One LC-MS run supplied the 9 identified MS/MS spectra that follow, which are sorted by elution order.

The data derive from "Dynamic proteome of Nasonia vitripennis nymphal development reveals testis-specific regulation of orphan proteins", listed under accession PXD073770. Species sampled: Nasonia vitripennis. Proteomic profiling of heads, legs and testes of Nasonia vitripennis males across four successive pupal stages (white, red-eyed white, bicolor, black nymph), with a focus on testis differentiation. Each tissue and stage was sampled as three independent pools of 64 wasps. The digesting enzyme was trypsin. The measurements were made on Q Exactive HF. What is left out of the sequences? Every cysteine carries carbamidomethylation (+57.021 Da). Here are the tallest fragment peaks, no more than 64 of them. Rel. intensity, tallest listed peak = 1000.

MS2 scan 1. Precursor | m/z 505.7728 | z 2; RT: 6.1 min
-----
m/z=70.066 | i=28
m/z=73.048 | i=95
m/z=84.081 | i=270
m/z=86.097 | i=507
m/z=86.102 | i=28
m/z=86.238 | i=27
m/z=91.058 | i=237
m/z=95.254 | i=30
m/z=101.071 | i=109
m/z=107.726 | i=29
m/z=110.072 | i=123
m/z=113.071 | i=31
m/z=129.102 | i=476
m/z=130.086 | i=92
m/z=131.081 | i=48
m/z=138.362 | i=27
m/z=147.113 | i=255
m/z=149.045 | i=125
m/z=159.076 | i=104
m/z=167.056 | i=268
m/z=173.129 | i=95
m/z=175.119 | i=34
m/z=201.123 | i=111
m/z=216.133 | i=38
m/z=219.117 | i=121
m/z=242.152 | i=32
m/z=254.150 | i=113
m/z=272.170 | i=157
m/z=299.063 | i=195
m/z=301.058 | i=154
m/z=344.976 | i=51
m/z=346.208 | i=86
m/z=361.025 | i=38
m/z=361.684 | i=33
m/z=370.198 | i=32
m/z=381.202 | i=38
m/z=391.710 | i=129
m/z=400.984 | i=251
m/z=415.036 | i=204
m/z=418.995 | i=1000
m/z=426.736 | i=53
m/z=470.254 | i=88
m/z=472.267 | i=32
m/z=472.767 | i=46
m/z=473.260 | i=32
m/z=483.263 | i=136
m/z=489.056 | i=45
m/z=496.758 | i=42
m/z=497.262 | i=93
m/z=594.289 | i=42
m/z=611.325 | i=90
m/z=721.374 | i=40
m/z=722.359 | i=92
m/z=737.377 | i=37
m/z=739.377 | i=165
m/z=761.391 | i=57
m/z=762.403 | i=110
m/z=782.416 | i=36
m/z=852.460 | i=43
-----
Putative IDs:
1. ASIQQHAQK, confident
Peak assignments:
86.097,imm(L/I)
129.102,y1-H2O
84.081,imm(K-NH3)
147.113,y1
739.377,y6
483.263,y4
110.072,imm(H)
254.150,b3-H2O
101.071,imm(Q)
159.076,b2
497.262,precursor-NH3++
130.086,y1-NH3
722.359,y6-NH3
611.325,y5
470.254,y8++
346.208,y3
426.736,y7++
131.081,a2
852.460,y7
594.289,y5-NH3
496.758,precursor-H2O++
361.684,y6-NH3++
370.198,y6++

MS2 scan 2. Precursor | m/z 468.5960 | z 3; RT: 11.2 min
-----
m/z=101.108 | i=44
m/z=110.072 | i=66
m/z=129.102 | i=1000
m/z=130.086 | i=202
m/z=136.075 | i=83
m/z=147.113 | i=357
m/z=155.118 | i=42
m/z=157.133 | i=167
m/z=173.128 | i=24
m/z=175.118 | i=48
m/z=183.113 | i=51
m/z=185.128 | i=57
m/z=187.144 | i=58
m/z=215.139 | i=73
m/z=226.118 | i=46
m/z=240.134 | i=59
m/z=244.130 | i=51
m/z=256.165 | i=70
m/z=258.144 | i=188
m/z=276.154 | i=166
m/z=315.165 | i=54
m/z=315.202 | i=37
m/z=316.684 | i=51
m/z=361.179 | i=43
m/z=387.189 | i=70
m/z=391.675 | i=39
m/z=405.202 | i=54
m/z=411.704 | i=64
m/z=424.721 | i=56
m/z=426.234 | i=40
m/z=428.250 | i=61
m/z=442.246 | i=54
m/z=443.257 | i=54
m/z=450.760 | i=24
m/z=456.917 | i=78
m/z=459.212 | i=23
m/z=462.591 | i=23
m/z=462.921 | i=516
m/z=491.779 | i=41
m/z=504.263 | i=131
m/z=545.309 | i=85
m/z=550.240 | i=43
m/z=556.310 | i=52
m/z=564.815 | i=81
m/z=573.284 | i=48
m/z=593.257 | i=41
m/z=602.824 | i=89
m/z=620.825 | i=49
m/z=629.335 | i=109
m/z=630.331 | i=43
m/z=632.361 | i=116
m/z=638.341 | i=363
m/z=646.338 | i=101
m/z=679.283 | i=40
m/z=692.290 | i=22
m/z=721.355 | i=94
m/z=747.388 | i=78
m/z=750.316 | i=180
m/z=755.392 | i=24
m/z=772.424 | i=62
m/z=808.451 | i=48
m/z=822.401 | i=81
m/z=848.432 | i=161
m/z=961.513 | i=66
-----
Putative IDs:
1. KVTNLLDSKTER, probable
Peak assignments:
462.921,precursor-NH3+++
638.341,y11++
258.144,y4-H2O++
848.432,y7
629.335,y11-H2O++
387.189,y3-H2O
961.513,y8
424.721,y7++
405.202,y3
443.257,b4
175.118,y1
101.108,a1
491.779,b9-NH3++
426.234,b4-NH3
462.591,precursor-H2O+++

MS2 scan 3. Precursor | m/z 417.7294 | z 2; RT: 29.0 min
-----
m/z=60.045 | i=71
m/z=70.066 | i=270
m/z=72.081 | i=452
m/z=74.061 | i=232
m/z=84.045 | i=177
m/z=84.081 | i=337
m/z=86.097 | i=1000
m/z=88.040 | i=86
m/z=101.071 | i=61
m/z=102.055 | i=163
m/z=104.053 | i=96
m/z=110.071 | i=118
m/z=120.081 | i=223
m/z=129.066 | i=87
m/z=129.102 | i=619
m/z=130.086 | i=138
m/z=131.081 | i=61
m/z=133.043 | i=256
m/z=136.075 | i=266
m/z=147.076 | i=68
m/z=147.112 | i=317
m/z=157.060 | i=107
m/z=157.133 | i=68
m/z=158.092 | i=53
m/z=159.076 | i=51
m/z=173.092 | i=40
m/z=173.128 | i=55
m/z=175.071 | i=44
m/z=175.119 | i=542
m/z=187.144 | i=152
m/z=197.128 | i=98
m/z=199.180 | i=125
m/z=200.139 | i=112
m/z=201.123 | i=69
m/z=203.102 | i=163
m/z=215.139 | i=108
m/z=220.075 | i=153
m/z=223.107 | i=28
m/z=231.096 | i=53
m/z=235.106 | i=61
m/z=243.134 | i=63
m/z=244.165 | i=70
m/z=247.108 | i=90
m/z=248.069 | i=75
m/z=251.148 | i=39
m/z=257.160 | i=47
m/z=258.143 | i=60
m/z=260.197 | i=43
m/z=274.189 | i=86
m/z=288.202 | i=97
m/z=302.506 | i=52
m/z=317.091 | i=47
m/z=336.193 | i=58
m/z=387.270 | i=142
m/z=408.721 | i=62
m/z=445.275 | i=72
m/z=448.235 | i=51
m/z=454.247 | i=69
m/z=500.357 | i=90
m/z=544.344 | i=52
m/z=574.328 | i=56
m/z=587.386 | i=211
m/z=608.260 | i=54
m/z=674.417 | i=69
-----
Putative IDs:
1. CSSLIVR, confident
Peak assignments:
86.097,imm(L/I)
175.119,y1
72.081,imm(V)
133.043,a1
587.386,y5
220.075,a2
387.270,y3
500.357,y4
274.189,y2
248.069,b2
60.045,imm(S)
674.417,y6
408.721,precursor-H2O++
158.092,y1-NH3
317.091,b3-H2O
257.160,y2-NH3

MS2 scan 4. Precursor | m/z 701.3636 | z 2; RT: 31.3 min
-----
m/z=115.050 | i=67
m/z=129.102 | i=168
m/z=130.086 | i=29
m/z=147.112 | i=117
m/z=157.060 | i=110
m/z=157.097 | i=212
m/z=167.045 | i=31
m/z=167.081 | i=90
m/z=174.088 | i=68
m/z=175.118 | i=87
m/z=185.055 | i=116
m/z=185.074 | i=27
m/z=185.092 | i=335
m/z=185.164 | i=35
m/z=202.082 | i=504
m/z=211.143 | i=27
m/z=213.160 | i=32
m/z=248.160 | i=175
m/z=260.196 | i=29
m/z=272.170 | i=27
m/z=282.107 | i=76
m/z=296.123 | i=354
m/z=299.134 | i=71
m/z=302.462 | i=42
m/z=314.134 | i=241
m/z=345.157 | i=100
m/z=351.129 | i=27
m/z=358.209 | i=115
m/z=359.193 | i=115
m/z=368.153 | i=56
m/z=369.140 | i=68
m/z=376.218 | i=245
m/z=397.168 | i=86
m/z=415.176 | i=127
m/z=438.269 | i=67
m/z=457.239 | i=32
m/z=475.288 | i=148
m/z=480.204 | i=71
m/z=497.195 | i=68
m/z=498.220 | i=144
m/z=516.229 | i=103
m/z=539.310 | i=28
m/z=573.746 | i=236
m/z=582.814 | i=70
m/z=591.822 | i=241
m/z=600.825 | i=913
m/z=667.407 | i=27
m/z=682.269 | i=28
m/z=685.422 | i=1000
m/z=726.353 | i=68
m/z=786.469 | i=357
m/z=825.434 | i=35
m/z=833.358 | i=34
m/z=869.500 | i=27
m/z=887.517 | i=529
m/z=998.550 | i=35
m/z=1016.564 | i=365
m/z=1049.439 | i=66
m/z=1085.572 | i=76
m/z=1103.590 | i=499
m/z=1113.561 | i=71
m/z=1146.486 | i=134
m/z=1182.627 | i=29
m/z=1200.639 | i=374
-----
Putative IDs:
1. SNPSETTPLVQTK, confident
Peak assignments:
685.422,y6
600.825,y11++
887.517,y8
202.082,b2
1103.590,y10
1200.639,y11
1016.564,y9
786.469,y7
296.123,int PSE-H2O
185.092,int PS
376.218,y3
314.134,int PSE
591.822,y11-H2O++
157.097,int PS-CO
248.160,y2
129.102,y1-H2O
475.288,y4
147.112,y1
185.055,b2-NH3
359.193,y3-NH3
358.209,y3-H2O
516.229,int PSETT
167.081,int PS-H2O
1085.572,y10-H2O
282.107,b3-NH3
299.134,b3
174.088,a2
369.140,b4-NH3
497.195,b5-H2O
438.269,int PLVQ
368.153,b4-H2O
998.550,y9-H2O
185.164,int LV-CO
213.160,int LV
1182.627,y11-H2O
130.086,y1-NH3
869.500,y8-H2O
667.407,y6-H2O
211.143,int PL

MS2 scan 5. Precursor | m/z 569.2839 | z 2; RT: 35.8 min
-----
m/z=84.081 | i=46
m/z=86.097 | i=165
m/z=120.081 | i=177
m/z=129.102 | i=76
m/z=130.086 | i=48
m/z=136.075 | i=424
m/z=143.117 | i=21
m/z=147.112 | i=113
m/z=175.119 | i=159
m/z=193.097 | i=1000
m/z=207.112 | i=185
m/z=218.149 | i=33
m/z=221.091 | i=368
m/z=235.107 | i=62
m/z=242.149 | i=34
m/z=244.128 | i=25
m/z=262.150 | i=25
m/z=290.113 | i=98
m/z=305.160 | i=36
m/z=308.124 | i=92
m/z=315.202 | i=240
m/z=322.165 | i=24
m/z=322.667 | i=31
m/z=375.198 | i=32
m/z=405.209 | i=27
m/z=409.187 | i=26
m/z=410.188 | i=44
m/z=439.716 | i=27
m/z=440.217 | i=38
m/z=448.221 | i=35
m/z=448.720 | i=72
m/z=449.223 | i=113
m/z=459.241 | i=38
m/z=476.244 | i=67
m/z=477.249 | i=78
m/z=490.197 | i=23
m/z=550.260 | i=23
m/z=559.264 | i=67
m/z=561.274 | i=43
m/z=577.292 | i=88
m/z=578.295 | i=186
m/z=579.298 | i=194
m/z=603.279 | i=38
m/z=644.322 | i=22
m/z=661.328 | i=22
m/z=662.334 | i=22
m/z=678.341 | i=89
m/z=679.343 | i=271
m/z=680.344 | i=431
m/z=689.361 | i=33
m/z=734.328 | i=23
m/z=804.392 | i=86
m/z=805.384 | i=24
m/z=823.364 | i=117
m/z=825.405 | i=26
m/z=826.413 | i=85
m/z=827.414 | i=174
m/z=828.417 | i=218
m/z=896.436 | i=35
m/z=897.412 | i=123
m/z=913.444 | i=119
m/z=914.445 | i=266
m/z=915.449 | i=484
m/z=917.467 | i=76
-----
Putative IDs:
1. GYLDKMDPAK, confident
Peak assignments:
193.097,a2
136.075,imm(Y)
221.091,b2
315.202,y3
86.097,imm(L/I)
823.364,b7
147.112,y1
577.292,b5
804.392,y7
917.467,y8
129.102,y1-H2O
130.086,y1-NH3
84.081,imm(K-NH3)
561.274,y5
459.241,y8++
218.149,y2
689.361,y6
490.197,int DKMD

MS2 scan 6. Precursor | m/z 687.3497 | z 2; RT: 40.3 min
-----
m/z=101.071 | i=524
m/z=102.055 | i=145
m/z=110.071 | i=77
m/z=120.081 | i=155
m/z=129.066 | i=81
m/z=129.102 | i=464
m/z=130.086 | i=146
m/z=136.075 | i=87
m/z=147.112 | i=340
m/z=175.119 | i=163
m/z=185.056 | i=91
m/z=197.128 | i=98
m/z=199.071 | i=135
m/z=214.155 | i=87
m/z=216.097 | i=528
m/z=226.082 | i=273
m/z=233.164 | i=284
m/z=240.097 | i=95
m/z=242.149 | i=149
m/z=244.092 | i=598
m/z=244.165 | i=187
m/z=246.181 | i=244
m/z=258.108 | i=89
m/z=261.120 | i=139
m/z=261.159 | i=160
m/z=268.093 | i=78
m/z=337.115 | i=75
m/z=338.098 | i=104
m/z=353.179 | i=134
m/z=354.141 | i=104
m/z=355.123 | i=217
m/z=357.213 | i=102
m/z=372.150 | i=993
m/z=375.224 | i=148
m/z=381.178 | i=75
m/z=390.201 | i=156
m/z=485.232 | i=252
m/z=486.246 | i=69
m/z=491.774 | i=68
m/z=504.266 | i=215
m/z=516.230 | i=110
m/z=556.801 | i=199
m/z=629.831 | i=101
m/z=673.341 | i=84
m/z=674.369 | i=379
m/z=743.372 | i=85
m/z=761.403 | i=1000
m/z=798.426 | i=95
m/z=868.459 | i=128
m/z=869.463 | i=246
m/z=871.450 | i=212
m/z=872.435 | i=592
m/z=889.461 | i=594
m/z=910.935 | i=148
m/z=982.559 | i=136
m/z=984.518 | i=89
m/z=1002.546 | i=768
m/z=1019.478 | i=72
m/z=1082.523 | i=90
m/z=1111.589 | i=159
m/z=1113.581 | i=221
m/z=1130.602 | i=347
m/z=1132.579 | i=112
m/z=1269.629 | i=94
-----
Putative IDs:
1. NEQLQSGLEEVK, confident
Peak assignments:
761.403,y7
372.150,b3
1002.546,y9
244.092,b2
889.461,y8
872.435,y8-NH3
216.097,a2
101.071,imm(Q)
129.102,y1-H2O
674.369,y6
1130.602,y10
147.112,y1
226.082,b2-H2O
485.232,b4
246.181,y2
1113.581,y10-NH3
355.123,b3-NH3
504.266,y4
871.450,y8-H2O
556.801,y10-H2O++
242.149,int QL
375.224,y3
130.086,y1-NH3
102.055,imm(E)
354.141,b3-H2O
357.213,y3-H2O
240.097,int EQ-H2O
258.108,int EQ
214.155,int QL-CO

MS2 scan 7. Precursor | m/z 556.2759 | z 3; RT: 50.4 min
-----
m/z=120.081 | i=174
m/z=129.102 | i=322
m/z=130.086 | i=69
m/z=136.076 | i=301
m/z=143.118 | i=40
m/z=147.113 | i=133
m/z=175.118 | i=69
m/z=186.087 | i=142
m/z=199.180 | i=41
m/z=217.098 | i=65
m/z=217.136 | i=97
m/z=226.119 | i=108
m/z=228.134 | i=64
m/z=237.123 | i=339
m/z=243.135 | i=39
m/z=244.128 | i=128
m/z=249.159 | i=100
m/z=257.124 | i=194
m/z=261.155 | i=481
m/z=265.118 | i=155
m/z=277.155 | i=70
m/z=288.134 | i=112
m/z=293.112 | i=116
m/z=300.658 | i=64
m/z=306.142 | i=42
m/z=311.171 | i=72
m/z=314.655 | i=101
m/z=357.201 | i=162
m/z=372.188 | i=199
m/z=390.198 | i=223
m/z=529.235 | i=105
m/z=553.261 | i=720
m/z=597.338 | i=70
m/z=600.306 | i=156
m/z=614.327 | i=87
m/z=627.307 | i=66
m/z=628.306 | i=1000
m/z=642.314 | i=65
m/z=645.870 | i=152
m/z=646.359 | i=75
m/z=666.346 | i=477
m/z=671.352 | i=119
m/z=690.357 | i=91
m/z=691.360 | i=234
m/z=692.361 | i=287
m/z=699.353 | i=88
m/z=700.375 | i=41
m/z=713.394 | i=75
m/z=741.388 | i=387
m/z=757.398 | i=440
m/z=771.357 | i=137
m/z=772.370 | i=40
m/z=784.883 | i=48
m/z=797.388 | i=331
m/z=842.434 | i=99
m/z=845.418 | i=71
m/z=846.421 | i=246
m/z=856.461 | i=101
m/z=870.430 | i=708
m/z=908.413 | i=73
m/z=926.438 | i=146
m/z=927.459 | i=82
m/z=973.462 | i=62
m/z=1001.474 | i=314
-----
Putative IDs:
1. VNREEIEMLYENK, confident
Peak assignments:
628.306,b5
553.261,y4
870.430,b7
261.155,y2
666.346,y5
741.388,b6
797.388,y6
129.102,y1-H2O
1001.474,b8
136.076,imm(Y)
390.198,y3
372.188,y3-H2O
600.306,a5
265.118,int YE-CO
147.113,y1
244.128,y2-NH3
293.112,int YE
529.235,int NREE
314.655,b5++
249.159,int LY-CO
842.434,a7
713.394,a6
908.413,y7-H2O
277.155,int LY
130.086,y1-NH3
306.142,b5-NH3++
243.135,int EI

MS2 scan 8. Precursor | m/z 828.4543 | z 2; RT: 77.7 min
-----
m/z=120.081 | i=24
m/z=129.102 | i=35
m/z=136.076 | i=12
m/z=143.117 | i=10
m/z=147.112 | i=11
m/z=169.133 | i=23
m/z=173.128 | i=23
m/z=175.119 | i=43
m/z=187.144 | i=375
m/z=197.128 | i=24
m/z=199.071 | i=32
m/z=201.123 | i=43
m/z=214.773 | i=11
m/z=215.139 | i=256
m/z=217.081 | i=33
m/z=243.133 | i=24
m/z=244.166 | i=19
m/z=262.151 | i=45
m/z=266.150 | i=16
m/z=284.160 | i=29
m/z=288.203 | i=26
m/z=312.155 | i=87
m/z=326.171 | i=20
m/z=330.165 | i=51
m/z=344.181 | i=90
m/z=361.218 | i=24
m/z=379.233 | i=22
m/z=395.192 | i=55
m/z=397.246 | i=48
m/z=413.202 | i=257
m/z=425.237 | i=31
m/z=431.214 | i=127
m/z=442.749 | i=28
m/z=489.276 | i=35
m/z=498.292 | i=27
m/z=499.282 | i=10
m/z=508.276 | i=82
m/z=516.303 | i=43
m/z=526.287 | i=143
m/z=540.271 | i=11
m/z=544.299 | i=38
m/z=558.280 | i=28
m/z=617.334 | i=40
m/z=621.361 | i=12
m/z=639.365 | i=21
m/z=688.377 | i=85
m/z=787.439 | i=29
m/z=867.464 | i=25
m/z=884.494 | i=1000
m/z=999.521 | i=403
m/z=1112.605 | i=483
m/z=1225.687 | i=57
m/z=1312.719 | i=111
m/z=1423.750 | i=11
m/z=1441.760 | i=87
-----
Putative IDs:
1. TIESILDPVAQQVSR, confident
Peak assignments:
884.494,y8
1112.605,y10
999.521,y9
187.144,a2
413.202,b4-H2O
215.139,b2
526.287,b5-H2O
431.214,b4
1312.719,y12
344.181,b3
312.155,int DPV
1441.760,y13
688.377,y6
1225.687,y11
330.165,int IES
262.151,y2
175.119,y1
201.123,int SI
516.303,a5
617.334,y5
544.299,b5
489.276,y4
217.081,int ES
199.071,int ES-H2O
425.237,int LDPV
787.439,y7
442.749,y8++
867.464,y8-NH3
197.128,b2-H2O
361.218,y3
243.133,int IE
173.128,int SI-CO
639.365,b6-H2O
326.171,b3-H2O
1423.750,y13-H2O

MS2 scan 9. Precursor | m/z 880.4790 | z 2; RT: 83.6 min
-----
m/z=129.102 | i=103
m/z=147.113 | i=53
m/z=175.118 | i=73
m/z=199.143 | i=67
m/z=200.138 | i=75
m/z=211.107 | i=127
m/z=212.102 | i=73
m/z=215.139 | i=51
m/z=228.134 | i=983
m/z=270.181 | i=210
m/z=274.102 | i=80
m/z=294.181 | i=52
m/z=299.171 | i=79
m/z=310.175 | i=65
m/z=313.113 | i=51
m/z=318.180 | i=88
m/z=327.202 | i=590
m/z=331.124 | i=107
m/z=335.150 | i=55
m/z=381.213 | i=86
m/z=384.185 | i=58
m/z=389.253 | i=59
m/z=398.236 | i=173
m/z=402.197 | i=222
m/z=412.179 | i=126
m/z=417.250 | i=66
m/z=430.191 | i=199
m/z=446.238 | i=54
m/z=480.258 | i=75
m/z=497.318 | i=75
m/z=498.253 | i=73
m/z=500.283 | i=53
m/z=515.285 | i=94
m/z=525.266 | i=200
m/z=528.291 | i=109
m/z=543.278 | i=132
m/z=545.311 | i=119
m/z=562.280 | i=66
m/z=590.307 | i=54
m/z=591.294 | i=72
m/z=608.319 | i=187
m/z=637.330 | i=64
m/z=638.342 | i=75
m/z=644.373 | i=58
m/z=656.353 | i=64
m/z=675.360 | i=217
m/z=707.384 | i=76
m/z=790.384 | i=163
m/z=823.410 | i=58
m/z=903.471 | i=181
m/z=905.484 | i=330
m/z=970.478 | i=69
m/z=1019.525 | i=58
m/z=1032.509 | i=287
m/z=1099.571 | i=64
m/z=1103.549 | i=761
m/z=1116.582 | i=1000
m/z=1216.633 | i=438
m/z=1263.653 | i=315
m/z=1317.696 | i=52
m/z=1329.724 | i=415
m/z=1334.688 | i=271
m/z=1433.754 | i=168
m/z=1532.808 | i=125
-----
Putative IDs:
1. VQVVAFPNPTVQWFK, confident
Peak assignments:
1116.582,y9
228.134,b2
327.202,b3
905.484,y7
1263.653,y10
1334.688,y11
270.181,int VVA
608.319,y4
398.236,int QVVA
1433.754,y12
211.107,b2-NH3
1532.808,y13
129.102,y1-H2O
318.180,int VAF
707.384,y5
200.138,a2
480.258,y3
212.102,int PN
591.294,y4-NH3
199.143,int VV
417.250,int VVAF
310.175,b3-NH3
1099.571,y9-NH3
637.330,int PNPTVQ
1019.525,y8
644.373,b6
590.307,y4-H2O
147.113,y1
294.181,y2
Likely co-fragmented peptide: TGDGVLIAEIDLNLCR, charge 2, m/z 879.96; its peaks: y1 175.118, b3 274.102, b4 331.124, y2 335.150, b5 430.191, b6 543.278, y5 675.360, y6 790.384, y7 903.471, y8 1032.509, y9 1103.549, y10 1216.633, y11 1329.724